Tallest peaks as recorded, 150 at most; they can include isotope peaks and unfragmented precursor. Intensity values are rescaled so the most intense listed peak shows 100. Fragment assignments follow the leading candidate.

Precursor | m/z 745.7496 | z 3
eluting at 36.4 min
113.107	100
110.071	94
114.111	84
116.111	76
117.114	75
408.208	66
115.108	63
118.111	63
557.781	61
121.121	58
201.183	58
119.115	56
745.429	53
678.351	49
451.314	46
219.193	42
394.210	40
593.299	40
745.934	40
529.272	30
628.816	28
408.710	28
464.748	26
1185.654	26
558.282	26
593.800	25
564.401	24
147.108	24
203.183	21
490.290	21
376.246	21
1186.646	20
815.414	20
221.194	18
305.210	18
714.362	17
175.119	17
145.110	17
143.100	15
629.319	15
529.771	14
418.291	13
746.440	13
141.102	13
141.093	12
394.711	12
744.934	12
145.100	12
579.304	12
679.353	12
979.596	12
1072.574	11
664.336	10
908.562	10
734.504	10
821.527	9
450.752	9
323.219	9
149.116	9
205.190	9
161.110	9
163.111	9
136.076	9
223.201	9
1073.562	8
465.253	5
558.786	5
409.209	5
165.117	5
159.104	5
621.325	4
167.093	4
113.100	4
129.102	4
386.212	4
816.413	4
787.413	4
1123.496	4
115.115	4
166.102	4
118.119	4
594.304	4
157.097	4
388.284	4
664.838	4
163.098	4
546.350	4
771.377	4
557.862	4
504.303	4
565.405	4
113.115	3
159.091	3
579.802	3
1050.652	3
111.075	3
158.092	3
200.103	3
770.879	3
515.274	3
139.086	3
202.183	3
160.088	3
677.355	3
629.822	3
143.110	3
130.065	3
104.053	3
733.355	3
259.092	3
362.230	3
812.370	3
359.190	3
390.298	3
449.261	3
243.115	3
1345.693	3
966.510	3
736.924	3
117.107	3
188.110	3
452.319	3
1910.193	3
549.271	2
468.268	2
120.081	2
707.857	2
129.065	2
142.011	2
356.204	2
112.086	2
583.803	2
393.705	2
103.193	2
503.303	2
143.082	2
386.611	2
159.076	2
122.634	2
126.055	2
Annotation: 451.31 is y1 +K(+304.21), 564.40 is y2 +L, 734.50 is y4 +GL, 821.53 is y5 +S, 908.56 is y6 +S, 979.60 is y7 +A, 1050.65 is y8 +A, 376.25 is b1 +(+304.21)-A, 490.29 is b2 +N, 621.33 is b3 +M, 678.35 is b4 +G, 815.41 is b5 +H, 408.21 is b5²⁺, 464.75 is b6²⁺ +L, 529.27 is b7²⁺ +E, 557.78 is b8²⁺ +G, 593.30 is b9²⁺ +A, 628.82 is b10²⁺ +A, 664.34 is b11²⁺ +A, 707.86 is b12²⁺ +S, 549.27 is b8-NH3²⁺, 770.88 is b14-H2O²⁺, 771.38 is b14-NH3²⁺, 787.41 is a5, 129.07 is internal GA, 143.08 is internal AA, 159.08 is internal AS, 200.10 is internal GAA, 104.05 is immonium M, 110.07 is immonium H, 305.21 is tag ion, 113.11 is reporter, 113.12 is reporter, 114.11 is reporter, 115.11 is reporter, 115.12 is reporter, 116.11 is reporter, 117.11 is reporter, 117.11 is reporter, 118.11 is reporter, 118.12 is reporter, 119.12 is reporter, 121.12 is reporter, 111.08 is immonium H+i, 408.71 is b5²⁺+i, 409.21 is b5²⁺+2i, 452.32 is y1+i, 465.25 is b6²⁺+i, 529.77 is b7²⁺+i, 558.28 is b8²⁺+i, 558.79 is b8²⁺+2i, 565.41 is y2+i, 593.80 is b9²⁺+i, 594.30 is b9²⁺+2i, 629.32 is b10²⁺+i, 629.82 is b10²⁺+2i, 664.84 is b11²⁺+i, 679.35 is b4+i, 816.41 is b5+i
ID: (+304.21)-ANMGHLEGAAASSGLLK(+304.21)
Assignment confidence: 0.99
Runners-up: none found
PTMs: an iTRAQ 8-plex tag on the N-terminus and an iTRAQ 8-plex tag on K17
Theoretical neutral mass: 2234.2303 Da
Error: -1.5 ppm
Share of listed intensity explained: 65%
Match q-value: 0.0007
Neutral mass: 2234.227 Da
Residues whose order the peaks leave open: G14-L15

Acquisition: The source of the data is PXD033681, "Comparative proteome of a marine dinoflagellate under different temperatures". The origin of the sample is Prorocentrum donghaiense. Recorded for this sample: material: cells; medium: K medium in filtered seawater (30 psu); itraq mix: 19, 22, 25 and 28 °C, two biological replicates each. Peptides were produced with trypsin as the protease. Spectra from Q Exactive, fragmentation method HCD.